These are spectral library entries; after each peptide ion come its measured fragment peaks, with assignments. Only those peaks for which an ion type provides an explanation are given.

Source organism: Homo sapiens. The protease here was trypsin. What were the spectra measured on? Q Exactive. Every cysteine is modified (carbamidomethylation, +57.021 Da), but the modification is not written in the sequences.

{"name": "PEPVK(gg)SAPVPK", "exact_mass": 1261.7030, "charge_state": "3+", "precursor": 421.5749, "ions": [[129.102,26,"y1-18"],[130.086,5,"y1-17"],[147.113,6,"y1"],[169.133,20,"int(PV-28)"],[197.128,9,"int(PV)"],[199.107,36,"a2"],[226.155,5,"y2-18"],[227.102,45,"b2"],[244.165,100,"y2"],[440.284,18,"y4"],[598.352,6,"y6"]]}
Reliability: firm